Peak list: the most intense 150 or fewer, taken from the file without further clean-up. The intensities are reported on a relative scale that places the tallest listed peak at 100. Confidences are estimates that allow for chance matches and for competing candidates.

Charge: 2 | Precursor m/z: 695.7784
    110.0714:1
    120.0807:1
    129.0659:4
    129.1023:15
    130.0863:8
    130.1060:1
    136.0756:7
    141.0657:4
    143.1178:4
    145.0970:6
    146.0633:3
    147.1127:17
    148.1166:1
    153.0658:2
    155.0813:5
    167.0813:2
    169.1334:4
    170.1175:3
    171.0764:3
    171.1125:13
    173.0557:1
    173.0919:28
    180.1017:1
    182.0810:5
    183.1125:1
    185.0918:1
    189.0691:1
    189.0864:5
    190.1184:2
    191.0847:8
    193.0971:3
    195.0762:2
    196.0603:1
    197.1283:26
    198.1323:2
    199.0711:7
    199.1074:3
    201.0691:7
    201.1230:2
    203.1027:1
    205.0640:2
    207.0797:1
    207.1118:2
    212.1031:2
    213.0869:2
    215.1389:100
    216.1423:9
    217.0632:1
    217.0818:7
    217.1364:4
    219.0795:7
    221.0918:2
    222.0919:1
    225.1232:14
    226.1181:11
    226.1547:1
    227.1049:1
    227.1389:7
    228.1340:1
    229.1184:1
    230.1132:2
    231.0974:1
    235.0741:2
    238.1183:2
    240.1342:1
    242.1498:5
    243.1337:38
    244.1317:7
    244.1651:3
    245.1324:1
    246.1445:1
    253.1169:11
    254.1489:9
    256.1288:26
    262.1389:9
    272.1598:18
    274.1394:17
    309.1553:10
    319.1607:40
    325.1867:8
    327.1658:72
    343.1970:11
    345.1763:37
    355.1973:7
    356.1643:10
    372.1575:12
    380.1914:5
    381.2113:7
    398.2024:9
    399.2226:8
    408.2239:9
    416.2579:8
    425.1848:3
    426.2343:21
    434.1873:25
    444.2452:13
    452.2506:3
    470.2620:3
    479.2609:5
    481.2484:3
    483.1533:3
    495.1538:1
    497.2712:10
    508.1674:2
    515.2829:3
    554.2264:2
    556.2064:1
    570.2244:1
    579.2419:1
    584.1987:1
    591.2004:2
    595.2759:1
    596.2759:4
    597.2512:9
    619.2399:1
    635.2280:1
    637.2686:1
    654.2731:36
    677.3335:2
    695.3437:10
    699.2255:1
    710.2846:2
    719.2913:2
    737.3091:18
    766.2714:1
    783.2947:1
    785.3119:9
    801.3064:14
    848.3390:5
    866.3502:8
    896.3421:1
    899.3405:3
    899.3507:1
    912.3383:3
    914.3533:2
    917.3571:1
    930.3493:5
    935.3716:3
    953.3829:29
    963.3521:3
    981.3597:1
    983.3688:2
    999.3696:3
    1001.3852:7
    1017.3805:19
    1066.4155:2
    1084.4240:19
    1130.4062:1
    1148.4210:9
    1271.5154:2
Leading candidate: ELMSEM[Oxidation]GYDGDK, firm, 99%
Mods: oxidation on M6; Monoisotopic mass: 1389.5428 Da; Precursor mass error: -0.4 ppm; Residues whose order the peaks leave open: E1-L2
Peak labels: 147.1127: y1+ +K, 262.1389: y2+ +D, 319.1607: y3+ +G, 434.1873: y4+ +D, 597.2512: y5+ +Y, 654.2731: y6+ +G, 801.3064: y7+ +M[Oxidation], 930.3493: y8+ +E, 1017.3805: y9+ +S, 1148.4210: y10+ +M, 243.1337: b2+ +EL, 129.1023: y1-H2O+, 130.0863: y1-NH3+, 244.1317: y2-H2O+, 579.2419: y5-H2O+, 737.3091: y7-CH4SO+, 783.2947: y7-H2O+, 866.3502: y8-CH4SO+, 912.3383: y8-H2O+, 953.3829: y9-CH4SO+, 999.3696: y9-H2O+, 1084.4240: y10-CH4SO+, 1130.4062: y10-H2O+, 225.1232: b2-H2O+, 356.1643: b3-H2O+, 215.1389: a2+, 483.1533: internal M[Oxidation]GYD, 495.1538: internal MSEM[Oxidation], 136.0756: imm Y, 130.1060: y1-H2O+ M+1, 148.1166: y1+ M+1, 216.1423: a2+ M+1, 245.1324: y2-H2O+ M+1

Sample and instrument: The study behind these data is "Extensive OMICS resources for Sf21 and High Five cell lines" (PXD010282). The study's record names Spodoptera frugiperda and Trichoplusia ni. Recorded for this sample: strain: Sf21; material: cells; extract: tryptic peptides, high pH reversed-phase prefractionated; method: MaxQuant Andromeda peak list, HCD FTMS. The sample was digested using trypsin. Note that fragments of known charge are reported as if singly charged.